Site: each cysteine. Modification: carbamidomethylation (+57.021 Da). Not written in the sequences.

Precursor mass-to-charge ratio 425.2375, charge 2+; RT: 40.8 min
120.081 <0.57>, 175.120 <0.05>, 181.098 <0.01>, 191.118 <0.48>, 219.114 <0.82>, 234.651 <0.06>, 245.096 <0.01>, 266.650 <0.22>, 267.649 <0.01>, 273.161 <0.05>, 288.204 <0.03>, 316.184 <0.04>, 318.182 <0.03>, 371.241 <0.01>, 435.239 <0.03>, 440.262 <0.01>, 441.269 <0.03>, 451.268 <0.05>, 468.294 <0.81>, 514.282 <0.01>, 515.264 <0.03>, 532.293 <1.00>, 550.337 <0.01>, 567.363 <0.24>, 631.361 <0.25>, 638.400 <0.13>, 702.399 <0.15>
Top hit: FAVPM[Oxidation]LR
Confidence: secure
Modifications: oxidation on M5 | Formula: C39H64N10O9S | Theoretical neutral mass: 848.4578 Da | Protein match: Carbohydrate sulfotransferase 12 (CHST12, Q9NRB3) | Protein's organism: Homo sapiens
Fragment ions:
immonium F: 120.081
y1: 175.120
a2: 191.118
b2: 219.114
y4-CH4SO²⁺: 234.651
internal PM[Oxidation]: 245.096
y4²⁺: 266.650
y2: 288.204
y5²⁺: 316.184
b3: 318.182
y3-CH4SO: 371.241
y3: 435.239
y4-CH4SO: 468.294
y4-H2O: 514.282
y4-NH3: 515.264
y4: 532.293
y5-CH4SO: 567.363
y5: 631.361
y6-CH4SO: 638.400
y6: 702.399

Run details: Species sampled: Homo sapiens. Proteolytic enzyme: trypsin. Precursor fragmentation: HCD.